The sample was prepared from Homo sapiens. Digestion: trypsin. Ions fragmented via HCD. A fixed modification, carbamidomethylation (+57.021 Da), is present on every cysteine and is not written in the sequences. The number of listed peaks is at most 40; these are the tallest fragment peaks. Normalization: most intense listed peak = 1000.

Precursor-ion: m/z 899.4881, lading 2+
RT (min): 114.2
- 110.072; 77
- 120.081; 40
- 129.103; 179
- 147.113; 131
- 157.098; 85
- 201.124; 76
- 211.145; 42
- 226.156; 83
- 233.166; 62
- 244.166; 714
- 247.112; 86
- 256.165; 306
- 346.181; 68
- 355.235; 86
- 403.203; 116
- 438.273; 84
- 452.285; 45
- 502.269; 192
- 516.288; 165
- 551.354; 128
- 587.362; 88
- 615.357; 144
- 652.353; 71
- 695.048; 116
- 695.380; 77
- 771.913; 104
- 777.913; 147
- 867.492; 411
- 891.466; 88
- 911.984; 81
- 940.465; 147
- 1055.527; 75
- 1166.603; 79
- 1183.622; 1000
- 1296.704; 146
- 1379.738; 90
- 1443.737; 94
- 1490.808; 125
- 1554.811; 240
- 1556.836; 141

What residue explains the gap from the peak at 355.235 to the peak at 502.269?
The interval measures 147.034 and matches methionine (M) with oxidation, residue mass 147.035.

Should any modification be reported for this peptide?
Yes. Reportable: oxidation on M5.

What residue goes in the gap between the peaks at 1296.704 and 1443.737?
The residue matching the gap of 147.033 is methionine (M) with oxidation, residue mass 147.035.

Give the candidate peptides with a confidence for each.
GVVVM[Oxidation]IPSYALHRDPK (99%)

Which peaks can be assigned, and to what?
147.113: y1 | 244.166: y2 | 652.353: y5 | 1183.622: y10 | 1296.704: y11 | 1443.737: y12 | 771.913: y13++ | 157.098: b2 | 256.165: b3 | 355.235: b4 | 502.269: b5 | 615.357: b6 | 1554.811: b14 | 777.913: b14++ | 226.156: y2-H2O | 1166.603: y10-NH3 | 1379.738: y12-CH4SO | 438.273: b5-CH4SO | 551.354: b6-CH4SO | 1490.808: b14-CH4SO | 129.103: a2 | 587.362: a6 | 867.492: prec-CH4SO++ | 211.145: internal IP | 247.112: internal VM[Oxidation] | 346.181: internal VVM[Oxidation] | 110.072: H immonium